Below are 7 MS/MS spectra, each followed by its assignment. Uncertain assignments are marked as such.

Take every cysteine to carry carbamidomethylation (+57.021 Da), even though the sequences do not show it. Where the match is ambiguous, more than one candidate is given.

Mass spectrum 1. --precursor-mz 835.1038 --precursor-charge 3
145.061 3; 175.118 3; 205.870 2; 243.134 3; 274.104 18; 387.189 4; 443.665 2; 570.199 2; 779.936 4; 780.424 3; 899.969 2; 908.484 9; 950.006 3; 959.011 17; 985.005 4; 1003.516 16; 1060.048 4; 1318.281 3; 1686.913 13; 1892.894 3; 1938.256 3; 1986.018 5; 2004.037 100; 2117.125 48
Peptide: SGELLSTEQSATAESVLLEQVRR
Reliability: high, 90%
Next best: n/a
Formula: C104H179N31O40
Backbone bonds with an ion: 9 of 22
Residues the ladder does not order: S1-G2, S10-R22
Fragment assignments:
145.061 3 <b2>; 175.118 3 <y1>; 205.870 2 <unknown>; 243.134 3 <internal EL>; 274.104 18 <b3>; 387.189 4 <b4>; 443.665 2 <unknown>; 570.199 2 <unknown>; 779.936 4 <y14++>; 780.424 3 <unknown>; 899.969 2 <y16-NH3++>; 908.484 9 <y16++>; 950.006 3 <y17-H2O++>; 959.011 17 <y17++>; 985.005 4 <unknown>; 1003.516 16 <unknown>; 1060.048 4 <unknown>; 1318.281 3 <unknown>; 1686.913 13 <y15>; 1892.894 3 <unknown>; 1938.256 3 <unknown>; 1986.018 5 <y18-H2O>; 2004.037 100 <y18>; 2117.125 48 <y19>

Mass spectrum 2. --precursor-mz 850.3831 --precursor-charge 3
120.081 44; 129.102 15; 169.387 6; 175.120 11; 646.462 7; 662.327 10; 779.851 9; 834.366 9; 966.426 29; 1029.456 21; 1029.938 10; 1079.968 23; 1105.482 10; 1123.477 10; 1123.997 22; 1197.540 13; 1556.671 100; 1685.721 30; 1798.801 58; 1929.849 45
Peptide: GVFSTQMIEPYQNNYDSERDR
Reliability: high, 90%
Next best: n/a
Formula: C108H161N31O39S
Backbone bonds with an ion: 8 of 20
Protein: Caspase Dronc (LOC113504482, A0A2H4WW93)
Residues the ladder does not order: G1-S4, P10-D16, S17-D20
Fragment assignments:
120.081 44 <immonium F>; 129.102 15 <a2>; 169.387 6 <unknown>; 175.120 11 <y1>; 646.462 7 <unknown>; 662.327 10 <y5>; 779.851 9 <unknown>; 834.366 9 <y13-H2O++>; 966.426 29 <unknown>; 1029.456 21 <y16++>; 1029.938 10 <unknown>; 1079.968 23 <y17++>; 1105.482 10 <unknown>; 1123.477 10 <unknown>; 1123.997 22 <unknown>; 1197.540 13 <unknown>; 1556.671 100 <y12>; 1685.721 30 <y13>; 1798.801 58 <y14>; 1929.849 45 <y15>

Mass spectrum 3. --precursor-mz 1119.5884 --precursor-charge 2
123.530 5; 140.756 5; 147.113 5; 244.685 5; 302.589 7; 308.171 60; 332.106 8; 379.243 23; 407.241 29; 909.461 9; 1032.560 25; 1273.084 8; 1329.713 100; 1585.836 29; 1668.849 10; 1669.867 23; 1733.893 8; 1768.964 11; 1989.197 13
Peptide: LGHVVM[Oxidation]GAQPLSPYQQLVER
Reliability: high, 90%
Next best: n/a
Formula: C99H160N28O29S
Backbone bonds with an ion: 5 of 19
Residues the ladder does not order: L1-H3, V5-M6, G7-Q9, P10-S12, P13-R20
Fragment assignments:
123.530 5 <unknown>; 140.756 5 <unknown>; 147.113 5 <unknown>; 244.685 5 <unknown>; 302.589 7 <unknown>; 308.171 60 <b3>; 332.106 8 <unknown>; 379.243 23 <a4>; 407.241 29 <b4>; 909.461 9 <b9>; 1032.560 25 <y8>; 1273.084 8 <unknown>; 1329.713 100 <y11>; 1585.836 29 <y14>; 1668.849 10 <unknown>; 1669.867 23 <unknown>; 1733.893 8 <unknown>; 1768.964 11 <unknown>; 1989.197 13 <unknown>

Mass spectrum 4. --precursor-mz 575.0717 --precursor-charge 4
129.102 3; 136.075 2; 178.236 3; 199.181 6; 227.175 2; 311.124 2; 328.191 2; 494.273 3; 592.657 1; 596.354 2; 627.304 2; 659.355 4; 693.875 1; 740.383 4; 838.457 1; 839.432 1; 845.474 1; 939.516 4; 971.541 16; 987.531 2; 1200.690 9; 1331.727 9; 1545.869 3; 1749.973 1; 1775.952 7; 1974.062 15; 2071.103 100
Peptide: LLPPTTETIMTKPFPIRGER
Reliability: high, 90%
Next best: n/a
Formula: C104H173N27O29S
Backbone bonds with an ion: 7 of 19
Residues the ladder does not order: P4-T5, T6-E7, T8-I9, T11-K12, P13-R20
Fragment assignments:
129.102 3 <unknown>; 136.075 2 <unknown>; 178.236 3 <unknown>; 199.181 6 <a2>; 227.175 2 <b2>; 311.124 2 <unknown>; 328.191 2 <unknown>; 494.273 3 <y17++++>; 592.657 1 <y15+++>; 596.354 2 <unknown>; 627.304 2 <internal PPTTET>; 659.355 4 <unknown>; 693.875 1 <unknown>; 740.383 4 <unknown>; 838.457 1 <unknown>; 839.432 1 <unknown>; 845.474 1 <unknown>; 939.516 4 <unknown>; 971.541 16 <y8>; 987.531 2 <y17++>; 1200.690 9 <y10>; 1331.727 9 <y11>; 1545.869 3 <y13>; 1749.973 1 <unknown>; 1775.952 7 <y15>; 1974.062 15 <y17>; 2071.103 100 <y18>

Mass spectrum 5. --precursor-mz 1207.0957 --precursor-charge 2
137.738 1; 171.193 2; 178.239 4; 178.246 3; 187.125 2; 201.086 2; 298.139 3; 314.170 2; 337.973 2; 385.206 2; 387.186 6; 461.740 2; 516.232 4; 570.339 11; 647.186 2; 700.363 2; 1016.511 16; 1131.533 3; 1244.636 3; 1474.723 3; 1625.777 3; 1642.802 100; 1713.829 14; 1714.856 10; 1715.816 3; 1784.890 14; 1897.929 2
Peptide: DSLAELAAPATELDSANSSPGLQR
Reliability: high, 90%
Next best: n/a
Formula: C100H165N29O40
Backbone bonds with an ion: 10 of 23
Protein: Protein EFR3 homolog cmp44E isoform X1 (LOC113493743, A0A7E5VGU1)
Residues the ladder does not order: D1-A4, P9-A10, T11-E12, S15-S19, P20-R24
Fragment assignments:
137.738 1 <unknown>; 171.193 2 <unknown>; 178.239 4 <unknown>; 178.246 3 <unknown>; 187.125 2 <unknown>; 201.086 2 <internal AE>; 298.139 3 <b3-H2O>; 314.170 2 <internal LAE>; 337.973 2 <unknown>; 385.206 2 <internal AELA>; 387.186 6 <b4>; 461.740 2 <unknown>; 516.232 4 <b5>; 570.339 11 <y5>; 647.186 2 <unknown>; 700.363 2 <b7>; 1016.511 16 <y10>; 1131.533 3 <y11>; 1244.636 3 <y12>; 1474.723 3 <y14>; 1625.777 3 <y16-NH3>; 1642.802 100 <y16>; 1713.829 14 <y17>; 1714.856 10 <unknown>; 1715.816 3 <unknown>; 1784.890 14 <y18>; 1897.929 2 <y19>

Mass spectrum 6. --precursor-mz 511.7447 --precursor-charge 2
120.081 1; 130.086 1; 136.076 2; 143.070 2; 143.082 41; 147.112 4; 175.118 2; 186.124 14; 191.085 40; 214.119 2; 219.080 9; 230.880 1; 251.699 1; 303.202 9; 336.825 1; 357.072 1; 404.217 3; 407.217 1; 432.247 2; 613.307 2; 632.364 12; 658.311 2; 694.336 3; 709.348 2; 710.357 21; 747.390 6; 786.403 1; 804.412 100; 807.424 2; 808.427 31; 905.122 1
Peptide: SMGDSLEGVK
Reliability: very high, 99%
Next best: n/a
Formula: C41H71N11O17S
Backbone bonds with an ion: 6 of 9
Protein: Ankyrin-1-like isoform X1 (LOC113497879, A0A7E5VYS0)
Residues the ladder does not order: S1-M2, S5-L6, G8-V9
Fragment assignments:
120.081 1 <unknown>; 130.086 1 <y1-NH3>; 136.076 2 <unknown>; 143.070 2 <unknown>; 143.082 41 <unknown>; 147.112 4 <y1>; 175.118 2 <unknown>; 186.124 14 <unknown>; 191.085 40 <a2>; 214.119 2 <unknown>; 219.080 9 <b2>; 230.880 1 <unknown>; 251.699 1 <unknown>; 303.202 9 <y3>; 336.825 1 <unknown>; 357.072 1 <unknown>; 404.217 3 <unknown>; 407.217 1 <unknown>; 432.247 2 <y4>; 613.307 2 <unknown>; 632.364 12 <y6>; 658.311 2 <unknown>; 694.336 3 <unknown>; 709.348 2 <unknown>; 710.357 21 <unknown>; 747.390 6 <y7>; 786.403 1 <y8-H2O>; 804.412 100 <y8>; 807.424 2 <unknown>; 808.427 31 <unknown>; 905.122 1 <unknown>

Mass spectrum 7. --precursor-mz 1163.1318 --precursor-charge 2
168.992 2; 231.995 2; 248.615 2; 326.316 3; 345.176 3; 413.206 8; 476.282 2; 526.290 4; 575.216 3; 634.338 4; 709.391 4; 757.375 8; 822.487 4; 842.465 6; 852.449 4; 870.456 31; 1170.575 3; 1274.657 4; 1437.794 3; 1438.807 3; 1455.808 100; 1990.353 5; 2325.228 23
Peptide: KSEPSVEIPPTATQLLSASIEK
Reliability: low, 60%
Next best: n/a
Fragment assignments:
168.992 2 <unknown>; 231.995 2 <unknown>; 248.615 2 <unknown>; 326.316 3 <unknown>; 345.176 3 <b3>; 413.206 8 <internal EPSV>; 476.282 2 <unknown>; 526.290 4 <internal PSVEI>; 575.216 3 <unknown>; 634.338 4 <y6>; 709.391 4 <unknown>; 757.375 8 <b7>; 822.487 4 <unknown>; 842.465 6 <a8>; 852.449 4 <b8-H2O>; 870.456 31 <b8>; 1170.575 3 <unknown>; 1274.657 4 <unknown>; 1437.794 3 <y14-H2O>; 1438.807 3 <y14-H2O M+1>; 1455.808 100 <y14>; 1990.353 5 <unknown>; 2325.228 23 <unknown>

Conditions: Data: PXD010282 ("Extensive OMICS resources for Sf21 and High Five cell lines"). The study's record names Spodoptera frugiperda and Trichoplusia ni. Enzyme: trypsin. Note that fragments of known charge are reported as if singly charged.